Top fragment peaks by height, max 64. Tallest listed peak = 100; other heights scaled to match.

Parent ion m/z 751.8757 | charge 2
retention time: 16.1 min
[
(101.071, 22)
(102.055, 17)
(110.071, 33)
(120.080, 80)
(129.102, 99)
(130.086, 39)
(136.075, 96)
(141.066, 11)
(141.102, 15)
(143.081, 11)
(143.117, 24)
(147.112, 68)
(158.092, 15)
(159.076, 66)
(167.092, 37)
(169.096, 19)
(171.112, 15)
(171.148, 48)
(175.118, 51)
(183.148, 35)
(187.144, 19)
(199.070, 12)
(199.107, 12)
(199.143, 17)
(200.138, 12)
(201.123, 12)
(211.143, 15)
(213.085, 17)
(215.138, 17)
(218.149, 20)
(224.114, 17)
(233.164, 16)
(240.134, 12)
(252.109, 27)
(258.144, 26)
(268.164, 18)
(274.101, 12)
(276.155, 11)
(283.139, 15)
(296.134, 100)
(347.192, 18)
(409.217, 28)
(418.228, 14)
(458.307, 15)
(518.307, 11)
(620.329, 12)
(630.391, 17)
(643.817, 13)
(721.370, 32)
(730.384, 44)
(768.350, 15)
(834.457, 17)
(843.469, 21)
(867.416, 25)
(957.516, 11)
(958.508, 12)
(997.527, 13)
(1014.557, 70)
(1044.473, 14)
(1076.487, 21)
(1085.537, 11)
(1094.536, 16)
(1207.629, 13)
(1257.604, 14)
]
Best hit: [Carbamidomethyl]-THLTEEVFAAAEK
How sure: 0.50
Other contenders: TH[Carbamidomethyl]LTEEVFAAAEK (0.30)
Localization is not certain.
Matched peaks (top candidate):
[
(101.071, 22) ?
(102.055, 17) immonium E
(110.071, 33) immonium H
(120.080, 80) immonium F
(129.102, 99) y1-H2O
(130.086, 39) y1-NH3
(136.075, 96) ?
(141.066, 11) ?
(141.102, 15) ?
(143.081, 11) ?
(143.117, 24) ?
(147.112, 68) y1
(158.092, 15) ?
(159.076, 66) b1
(167.092, 37) ?
(169.096, 19) ?
(171.112, 15) ?
(171.148, 48) ?
(175.118, 51) ?
(183.148, 35) ?
(187.144, 19) ?
(199.070, 12) ?
(199.107, 12) ?
(199.143, 17) ?
(200.138, 12) ?
(201.123, 12) ?
(211.143, 15) ?
(213.085, 17) ?
(215.138, 17) ?
(218.149, 20) ?
(224.114, 17) ?
(233.164, 16) ?
(240.134, 12) ?
(252.109, 27) ?
(258.144, 26) y2-H2O
(268.164, 18) ?
(274.101, 12) ?
(276.155, 11) y2
(283.139, 15) ?
(296.134, 100) b2
(347.192, 18) y3
(409.217, 28) b3
(418.228, 14) y4
(458.307, 15) ?
(518.307, 11) ?
(620.329, 12) ?
(630.391, 17) ?
(643.817, 13) ?
(721.370, 32) ?
(730.384, 44) ?
(768.350, 15) b6
(834.457, 17) ?
(843.469, 21) ?
(867.416, 25) b7
(957.516, 11) ?
(958.508, 12) ?
(997.527, 13) ?
(1014.557, 70) ?
(1044.473, 14) ?
(1076.487, 21) ?
(1085.537, 11) ?
(1094.536, 16) y10
(1207.629, 13) ?
(1257.604, 14) ?
]

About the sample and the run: The peptides result from digestion with trypsin. Mass spectrometer Q Exactive HF, fragmentation HCD.